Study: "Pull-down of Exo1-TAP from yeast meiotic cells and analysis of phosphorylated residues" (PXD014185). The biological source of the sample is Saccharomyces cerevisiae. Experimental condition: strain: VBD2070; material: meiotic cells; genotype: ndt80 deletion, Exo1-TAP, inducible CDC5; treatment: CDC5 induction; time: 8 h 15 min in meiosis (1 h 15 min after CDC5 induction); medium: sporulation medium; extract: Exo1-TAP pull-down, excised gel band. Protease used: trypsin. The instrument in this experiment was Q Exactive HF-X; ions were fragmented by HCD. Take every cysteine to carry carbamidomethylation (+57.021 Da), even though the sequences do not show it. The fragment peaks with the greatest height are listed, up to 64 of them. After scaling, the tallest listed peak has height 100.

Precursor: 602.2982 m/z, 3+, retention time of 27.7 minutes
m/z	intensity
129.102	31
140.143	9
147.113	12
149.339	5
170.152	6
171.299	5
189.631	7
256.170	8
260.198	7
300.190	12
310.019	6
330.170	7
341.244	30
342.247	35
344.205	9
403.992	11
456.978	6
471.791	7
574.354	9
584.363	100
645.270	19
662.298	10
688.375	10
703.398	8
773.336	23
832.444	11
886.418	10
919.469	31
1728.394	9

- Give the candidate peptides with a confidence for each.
  KEEEEQLSEEDAKLK
Est. probability: 0.99

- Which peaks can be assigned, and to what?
  y1-H2O 129.102
y1 147.113
y2 260.198
y5 574.354
b5 645.270
y6 703.398
b6 773.336
y7 832.444
b7 886.418
y8 919.469

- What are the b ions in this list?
  b5, b6 and b7.

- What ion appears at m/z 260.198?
  m/z 260.198 is y2: the last 2 residues (LK), charge 1+.